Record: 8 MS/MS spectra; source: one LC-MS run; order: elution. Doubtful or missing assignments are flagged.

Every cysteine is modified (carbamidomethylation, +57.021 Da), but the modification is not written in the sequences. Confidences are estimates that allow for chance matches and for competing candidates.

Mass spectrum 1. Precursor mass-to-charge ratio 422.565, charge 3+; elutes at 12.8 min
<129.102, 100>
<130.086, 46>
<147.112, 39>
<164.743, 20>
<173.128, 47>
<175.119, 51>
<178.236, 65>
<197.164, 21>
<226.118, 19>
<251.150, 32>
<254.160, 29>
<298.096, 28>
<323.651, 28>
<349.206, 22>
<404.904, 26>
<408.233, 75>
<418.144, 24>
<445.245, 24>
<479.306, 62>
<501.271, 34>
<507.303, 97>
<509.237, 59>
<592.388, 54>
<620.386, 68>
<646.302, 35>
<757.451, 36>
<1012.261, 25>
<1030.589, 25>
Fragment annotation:
  147.11 y1 +K
  349.21 y3 +TT
  509.24 y4 +C
  646.30 y5 +H
  323.65 y5²⁺
  254.16 b2 +RP
  408.23 b4 +PG
  507.30 b5 +V
  620.39 b6 +L
  757.45 b7 +H
  129.10 y1-H2O
  130.09 y1-NH3
  479.31 a5
  592.39 a6
  251.15 internal LH
  298.10 internal HC
Leading candidate: RPPGVLHCTTK, probability 99%
Modifications: only the fixed ones
From protein: 2',3'-cyclic-nucleotide 3'-phosphodiesterase (Cnp, P16330)
Position in protein: 244-254
Order not fixed by the main ion series: R1-P2, P3-G4

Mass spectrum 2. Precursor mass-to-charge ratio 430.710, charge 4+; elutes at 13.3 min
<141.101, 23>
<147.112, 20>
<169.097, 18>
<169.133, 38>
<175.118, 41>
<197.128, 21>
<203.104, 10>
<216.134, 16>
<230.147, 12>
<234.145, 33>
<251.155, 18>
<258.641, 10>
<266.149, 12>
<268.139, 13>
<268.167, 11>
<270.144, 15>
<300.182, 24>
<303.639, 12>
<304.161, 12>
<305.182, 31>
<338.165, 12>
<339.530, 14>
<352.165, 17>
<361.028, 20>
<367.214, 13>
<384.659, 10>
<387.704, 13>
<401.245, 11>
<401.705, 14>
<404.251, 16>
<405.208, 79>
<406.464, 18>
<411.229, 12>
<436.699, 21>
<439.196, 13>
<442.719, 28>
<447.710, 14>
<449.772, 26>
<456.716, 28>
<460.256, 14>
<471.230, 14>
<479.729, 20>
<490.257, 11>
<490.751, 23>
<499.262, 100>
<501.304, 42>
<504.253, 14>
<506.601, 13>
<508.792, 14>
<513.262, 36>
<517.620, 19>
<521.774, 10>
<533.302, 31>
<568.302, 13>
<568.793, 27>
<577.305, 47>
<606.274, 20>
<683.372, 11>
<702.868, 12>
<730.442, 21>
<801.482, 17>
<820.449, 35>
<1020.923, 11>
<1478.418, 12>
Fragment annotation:
  175.12 y1 +R
  304.16 y2 +E
  405.21 y3 +T
  203.10 y3²⁺
  533.30 y4 +K
  216.13 y5³⁺ +L
  367.21 y6²⁺ +S
  820.45 y7 +S
  460.26 y8²⁺ +V
  508.79 y9²⁺ +P
  339.53 y9³⁺
  258.64 y4-NH3²⁺
  606.27 b5-H3PO4
  303.64 b5-H3PO4²⁺
  352.17 b6-H3PO4²⁺
  401.71 b7-H3PO4²⁺
Leading candidate: NERHS[Phospho]PVSSLKTER, probability 99%
Modifications: phosphorylation on S5
From protein: Ankyrin-2 (Ank2, Q8C8R3)
Position in protein: 1847-1860
Order not fixed by the main ion series: N1-S5

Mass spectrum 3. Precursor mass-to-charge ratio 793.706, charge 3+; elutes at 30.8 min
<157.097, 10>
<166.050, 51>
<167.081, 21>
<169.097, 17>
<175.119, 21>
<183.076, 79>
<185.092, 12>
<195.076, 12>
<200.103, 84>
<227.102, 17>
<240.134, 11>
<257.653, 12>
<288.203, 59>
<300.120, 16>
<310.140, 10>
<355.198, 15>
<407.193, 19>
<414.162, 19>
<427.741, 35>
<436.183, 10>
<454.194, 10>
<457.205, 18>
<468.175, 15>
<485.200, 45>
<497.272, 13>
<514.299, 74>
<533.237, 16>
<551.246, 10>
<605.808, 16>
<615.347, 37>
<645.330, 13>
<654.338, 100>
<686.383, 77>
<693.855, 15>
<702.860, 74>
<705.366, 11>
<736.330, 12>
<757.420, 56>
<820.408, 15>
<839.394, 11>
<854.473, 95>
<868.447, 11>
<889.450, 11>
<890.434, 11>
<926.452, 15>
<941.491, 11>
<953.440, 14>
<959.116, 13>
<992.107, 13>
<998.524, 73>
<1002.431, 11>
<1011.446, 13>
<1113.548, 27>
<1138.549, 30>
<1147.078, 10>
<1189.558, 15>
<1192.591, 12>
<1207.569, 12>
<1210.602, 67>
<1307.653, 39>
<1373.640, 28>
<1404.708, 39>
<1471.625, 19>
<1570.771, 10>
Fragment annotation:
  175.12 y1 +R
  288.20 y2 +L
  1189.56 y11-H3PO4
  890.43 y17-H3PO4²⁺
Leading candidate: SGMLLTGFITAAAS[Phospho]ET[Phospho]PVPSLR, probability 20%; alternatively SGMLLTGFITAAAS[Phospho]ETPVPS[Phospho]LR, probability 20%; alternatively SGMLLTGFITAAASET[Phospho]PVPS[Phospho]LR, probability 15%; alternatively none of these, probability 45%
The fragments leave the site open.

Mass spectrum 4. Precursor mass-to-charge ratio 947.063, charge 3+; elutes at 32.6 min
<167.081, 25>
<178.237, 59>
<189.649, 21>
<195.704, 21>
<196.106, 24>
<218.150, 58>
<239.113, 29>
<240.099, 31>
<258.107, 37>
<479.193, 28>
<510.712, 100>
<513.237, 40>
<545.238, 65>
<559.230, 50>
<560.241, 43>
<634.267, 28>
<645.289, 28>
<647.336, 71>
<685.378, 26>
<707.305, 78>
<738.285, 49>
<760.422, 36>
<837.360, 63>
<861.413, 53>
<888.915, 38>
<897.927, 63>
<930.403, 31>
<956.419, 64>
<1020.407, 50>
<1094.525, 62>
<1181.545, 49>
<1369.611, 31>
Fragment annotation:
  218.15 y2 +AK
  647.34 y6
  760.42 y7 +L
  1094.53 y10 +SCS
  1181.55 y11 +S
  1369.61 y13 +ST
  861.41 y17²⁺
  738.29 b6
  837.36 b7 +V
  1020.41 b10-H3PO4
  510.71 b10-H3PO4²⁺
  559.23 b11-H3PO4²⁺
Leading candidate: GMHM[Oxidation]HQVGGS[Phospho]PPASSTSSCSLTNDVAK, probability 45%; alternatively GM[Oxidation]HMHQVGGS[Phospho]PPASSTSSCSLTNDVAK, probability 40%
The fragments leave the site open.
From protein: Regulatory-associated protein of mTOR (Rptor, Q8K4Q0)
Position in protein: 868-894

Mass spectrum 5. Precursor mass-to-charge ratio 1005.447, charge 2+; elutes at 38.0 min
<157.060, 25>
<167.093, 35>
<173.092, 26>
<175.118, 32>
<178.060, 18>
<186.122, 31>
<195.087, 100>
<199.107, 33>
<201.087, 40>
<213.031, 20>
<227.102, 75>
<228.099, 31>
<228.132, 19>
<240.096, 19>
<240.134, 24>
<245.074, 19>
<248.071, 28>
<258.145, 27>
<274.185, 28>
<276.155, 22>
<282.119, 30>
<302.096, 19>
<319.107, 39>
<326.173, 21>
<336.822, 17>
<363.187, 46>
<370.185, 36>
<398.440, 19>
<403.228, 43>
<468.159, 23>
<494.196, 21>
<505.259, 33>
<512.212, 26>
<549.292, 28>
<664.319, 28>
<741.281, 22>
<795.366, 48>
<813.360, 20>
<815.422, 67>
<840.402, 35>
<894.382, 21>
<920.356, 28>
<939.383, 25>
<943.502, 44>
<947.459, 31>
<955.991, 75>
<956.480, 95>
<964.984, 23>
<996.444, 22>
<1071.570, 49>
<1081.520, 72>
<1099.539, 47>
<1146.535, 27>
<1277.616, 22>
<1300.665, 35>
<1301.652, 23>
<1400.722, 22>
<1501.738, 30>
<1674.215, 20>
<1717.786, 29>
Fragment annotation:
  175.12 y1 +R
  274.19 y2 +V
  403.23 y3 +E
  815.42 y7
  195.09 b2 +GH
  282.12 b3 +S
  512.21 b5 +ET
  1099.54 y10-H3PO4
  1501.74 y14-H3PO4
  494.20 b5-H2O
  795.37 b8-H2O
  167.09 a2
  996.44 p-H2O²⁺
Leading candidate: GHSETSTLSS[Phospho]QPSIDEVR, probability 60%; alternatively GHSETSTLS[Phospho]SQPSIDEVR, probability 35%
The fragments leave the site open.

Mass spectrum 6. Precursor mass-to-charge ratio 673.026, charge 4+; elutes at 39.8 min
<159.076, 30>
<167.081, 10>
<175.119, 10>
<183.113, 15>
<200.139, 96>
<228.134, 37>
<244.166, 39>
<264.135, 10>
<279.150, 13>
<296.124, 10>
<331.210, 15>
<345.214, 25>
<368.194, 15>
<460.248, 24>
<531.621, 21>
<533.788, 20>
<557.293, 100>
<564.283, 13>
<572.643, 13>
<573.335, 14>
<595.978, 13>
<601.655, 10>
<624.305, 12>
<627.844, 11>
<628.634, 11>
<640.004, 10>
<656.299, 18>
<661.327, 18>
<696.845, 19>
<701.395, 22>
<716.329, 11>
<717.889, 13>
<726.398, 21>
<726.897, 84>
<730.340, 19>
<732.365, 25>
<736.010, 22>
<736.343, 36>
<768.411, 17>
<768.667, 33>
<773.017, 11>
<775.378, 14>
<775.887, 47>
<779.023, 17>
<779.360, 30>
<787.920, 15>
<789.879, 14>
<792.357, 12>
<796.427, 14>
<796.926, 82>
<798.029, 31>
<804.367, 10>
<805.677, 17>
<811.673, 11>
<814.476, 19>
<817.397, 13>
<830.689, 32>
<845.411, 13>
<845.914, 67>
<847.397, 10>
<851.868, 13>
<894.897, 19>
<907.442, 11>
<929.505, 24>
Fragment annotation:
  175.12 y1 +R
  331.21 y3 +GV
  460.25 y4 +E
  573.34 y5 +I
  701.40 y6 +Q
  814.48 y7 +I
  929.51 y8 +D
  533.79 y9²⁺ +H
  159.08 b2 +TG
  661.33 y12-H3PO4²⁺
  696.85 y13-H3PO4²⁺
  732.37 y14-H3PO4²⁺
  789.88 y15-H3PO4²⁺
  847.40 y16-H3PO4²⁺
Leading candidate: TGES[Phospho]ARSEDDAAS[Phospho]GEHDIQIEGVR, probability 60%; alternatively TGESARS[Phospho]EDDAAS[Phospho]GEHDIQIEGVR, probability 35%
The fragments leave the site open.
From protein: Synaptic vesicle 2-related protein (Svop, Q8BFT9)
Position in protein: 19-42

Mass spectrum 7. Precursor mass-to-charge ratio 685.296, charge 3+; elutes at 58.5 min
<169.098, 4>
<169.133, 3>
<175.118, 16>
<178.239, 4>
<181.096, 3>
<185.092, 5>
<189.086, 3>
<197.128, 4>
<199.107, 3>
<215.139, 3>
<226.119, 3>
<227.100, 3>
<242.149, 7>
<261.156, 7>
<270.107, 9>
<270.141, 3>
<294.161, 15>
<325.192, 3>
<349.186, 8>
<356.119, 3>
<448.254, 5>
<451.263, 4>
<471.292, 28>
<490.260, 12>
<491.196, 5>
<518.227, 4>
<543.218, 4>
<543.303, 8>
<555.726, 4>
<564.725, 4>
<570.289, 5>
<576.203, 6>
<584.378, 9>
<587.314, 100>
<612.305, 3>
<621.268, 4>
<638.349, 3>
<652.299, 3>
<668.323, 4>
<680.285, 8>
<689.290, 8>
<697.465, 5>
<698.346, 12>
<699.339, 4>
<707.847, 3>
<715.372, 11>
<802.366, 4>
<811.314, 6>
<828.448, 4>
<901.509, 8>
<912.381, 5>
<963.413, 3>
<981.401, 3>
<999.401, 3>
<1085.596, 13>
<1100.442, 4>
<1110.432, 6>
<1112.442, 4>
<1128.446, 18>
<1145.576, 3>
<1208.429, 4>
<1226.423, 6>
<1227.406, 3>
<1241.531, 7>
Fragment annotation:
  175.12 y1 +R
  490.26 y4 +SLD
  587.31 y5 +P
  294.16 y5²⁺
  715.37 y6 +Q
  828.45 y7 +L
  1145.58 y10 +TSE
  1226.42 b10
  570.29 y5-NH3
  698.35 y6-NH3
  349.19 y6-H2O²⁺
  270.11 b3-H3PO4
  543.22 b5-H3PO4
  680.29 b6-H3PO4
  811.31 b7-H3PO4
  999.40 b9-H3PO4
  1128.45 b10-H3PO4
  564.73 b10-H3PO4²⁺
  1241.53 b11-H3PO4
  621.27 b11-H3PO4²⁺
  185.09 internal PS
  189.09 internal TS
  226.12 internal QP
  242.15 internal LQ
Leading candidate: S[Phospho]AECLHMTSELQPSLDR, probability 99%
Modifications: phosphorylation on S1
From protein: Regulating synaptic membrane exocytosis protein 1 (Rims1, Q99NE5)
Position in protein: 866-882
Order not fixed by the main ion series: S1-M7, T8-E10, S14-D16

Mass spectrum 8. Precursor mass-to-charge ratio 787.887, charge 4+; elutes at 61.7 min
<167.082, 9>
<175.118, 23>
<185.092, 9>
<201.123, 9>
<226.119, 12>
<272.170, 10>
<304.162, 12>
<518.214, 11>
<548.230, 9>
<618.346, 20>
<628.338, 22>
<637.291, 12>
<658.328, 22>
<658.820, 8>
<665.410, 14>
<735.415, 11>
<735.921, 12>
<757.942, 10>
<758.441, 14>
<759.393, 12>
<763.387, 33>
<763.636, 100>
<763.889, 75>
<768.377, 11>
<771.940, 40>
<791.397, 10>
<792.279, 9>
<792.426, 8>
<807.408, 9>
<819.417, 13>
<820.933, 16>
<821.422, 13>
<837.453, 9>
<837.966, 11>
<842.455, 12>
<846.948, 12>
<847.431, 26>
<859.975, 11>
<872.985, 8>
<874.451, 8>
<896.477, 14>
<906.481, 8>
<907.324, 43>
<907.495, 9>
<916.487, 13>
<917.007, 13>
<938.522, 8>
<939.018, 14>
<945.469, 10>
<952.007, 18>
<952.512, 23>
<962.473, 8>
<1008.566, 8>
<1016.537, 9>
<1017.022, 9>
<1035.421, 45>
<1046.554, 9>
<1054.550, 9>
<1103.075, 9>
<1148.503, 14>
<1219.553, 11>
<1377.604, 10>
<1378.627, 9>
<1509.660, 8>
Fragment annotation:
  175.12 y1 +R
  304.16 y2 +E
  548.23 y4 +DE
  907.32 y7 +DED
  1035.42 y8 +K
  518.21 y8²⁺
  1148.50 y9 +I
  1377.60 y12 +ASA
  820.93 b15²⁺
  618.35 b12-H3PO4²⁺
  658.33 b12-H2O²⁺
  658.82 b12-NH3²⁺
  771.94 b15-H3PO4²⁺
  837.45 b16-H3PO4²⁺
  872.99 b17-H3PO4²⁺
  916.49 b18-H3PO4²⁺
  952.01 b19-H3PO4²⁺
  763.39 p-H3PO4⁴⁺
  763.64 p-H3PO4⁴⁺ isotope
  763.89 p-H3PO4⁴⁺ 2nd isotope
  952.51 b19-H3PO4²⁺ isotope
Leading candidate: RAVS[Phospho]EVVRPASTPPIMASAIKDEDDEER, probability 40%; alternatively RAVSEVVRPAST[Phospho]PPIMASAIKDEDDEER, probability 35%; alternatively RAVSEVVRPAS[Phospho]TPPIMASAIKDEDDEER, probability 15%
The fragments leave the site open.
From protein: SRC kinase signaling inhibitor 1 (Srcin1, Q9QWI6)
Position in protein: 1124-1151

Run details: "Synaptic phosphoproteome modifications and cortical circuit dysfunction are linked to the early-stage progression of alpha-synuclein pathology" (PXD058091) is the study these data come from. Sample from Mus musculus. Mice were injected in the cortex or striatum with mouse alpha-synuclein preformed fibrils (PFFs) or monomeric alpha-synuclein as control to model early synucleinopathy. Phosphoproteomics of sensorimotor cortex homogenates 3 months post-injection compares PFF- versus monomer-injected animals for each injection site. The sample: strain: C57; material: sensorimotor cortex homogenate; treatment: alpha-synuclein preformed fibrils; time: 3 months post-injection; extract: phosphopeptide enrichment (PolyMAC). The digest was prepared with trypsin. Acquisition details: instrument Orbitrap Fusion Lumos, fragmentation HCD.